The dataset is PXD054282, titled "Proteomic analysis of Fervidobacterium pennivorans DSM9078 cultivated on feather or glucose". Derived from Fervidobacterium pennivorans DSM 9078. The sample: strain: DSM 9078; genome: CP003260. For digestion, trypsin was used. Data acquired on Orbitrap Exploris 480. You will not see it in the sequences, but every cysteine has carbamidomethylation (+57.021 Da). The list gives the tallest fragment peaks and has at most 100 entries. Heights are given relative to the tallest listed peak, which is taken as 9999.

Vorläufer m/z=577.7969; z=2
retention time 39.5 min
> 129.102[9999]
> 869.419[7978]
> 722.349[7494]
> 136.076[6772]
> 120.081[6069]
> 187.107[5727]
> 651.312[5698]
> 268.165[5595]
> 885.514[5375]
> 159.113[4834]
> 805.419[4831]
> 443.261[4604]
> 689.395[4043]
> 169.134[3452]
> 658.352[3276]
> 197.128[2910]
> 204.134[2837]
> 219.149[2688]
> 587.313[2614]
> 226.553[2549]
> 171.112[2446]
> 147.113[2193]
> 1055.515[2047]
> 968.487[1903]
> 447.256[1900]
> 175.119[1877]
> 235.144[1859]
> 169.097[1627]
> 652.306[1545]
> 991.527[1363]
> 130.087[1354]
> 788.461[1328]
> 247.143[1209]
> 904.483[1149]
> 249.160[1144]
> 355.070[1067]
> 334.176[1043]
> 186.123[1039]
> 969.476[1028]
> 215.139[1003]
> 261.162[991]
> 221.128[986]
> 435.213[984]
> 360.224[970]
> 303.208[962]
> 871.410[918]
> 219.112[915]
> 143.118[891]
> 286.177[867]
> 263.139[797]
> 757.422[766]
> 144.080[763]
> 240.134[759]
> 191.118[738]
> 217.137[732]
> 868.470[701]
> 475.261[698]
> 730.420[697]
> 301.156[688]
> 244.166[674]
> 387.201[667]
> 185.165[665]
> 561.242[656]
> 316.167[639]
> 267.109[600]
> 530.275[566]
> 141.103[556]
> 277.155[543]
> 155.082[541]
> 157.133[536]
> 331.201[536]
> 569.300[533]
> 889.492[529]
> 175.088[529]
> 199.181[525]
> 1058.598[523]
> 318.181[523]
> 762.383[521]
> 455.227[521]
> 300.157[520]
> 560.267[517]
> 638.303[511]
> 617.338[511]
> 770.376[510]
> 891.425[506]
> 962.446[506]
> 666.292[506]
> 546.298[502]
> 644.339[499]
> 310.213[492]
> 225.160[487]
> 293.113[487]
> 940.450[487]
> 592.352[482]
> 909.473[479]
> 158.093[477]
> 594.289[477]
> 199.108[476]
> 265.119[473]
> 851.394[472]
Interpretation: VSVFAGM[+15.9949]SGVGK
Posterior probability: 99%
Formula: C50H83N13O16S
Calculated mass: 1153.5801 Da
Source protein: Small ribosomal subunit biogenesis GTPase RsgA (rsgA, H9UEP7)
Position in protein: 163-174
Precursor neutral mass: 1153.579 Da
What each peak is: y(1) = 147.113 | y(2) = 204.134 | y(4) = 360.224 | y(5) = 447.256 | y(6) = 594.289 | y(7) = 651.312 | y(8) = 722.349 | y(9) = 869.419 | y(9)^2 = 435.213 | y(10) = 968.487 | y(11) = 1055.515 | b(2) = 187.107 | b(3) = 286.177 | y(1)-H2O = 129.102 | y(1)-NH3 = 130.087 | y(2)-H2O = 186.123 | y(7)-CH4SO = 587.313 | y(8)-CH4SO = 658.352 | y(9)-CH4SO = 805.419 | y(10)-CH4SO = 904.483 | b(2)-H2O = 169.097 | b(3)-H2O = 268.165 | b(7)-CH4SO = 644.339 | a(2) = 159.113 | internal SVF-H2O = 316.167 | internal VFA = 318.181 | internal SVF = 334.176 | immonium F = 120.081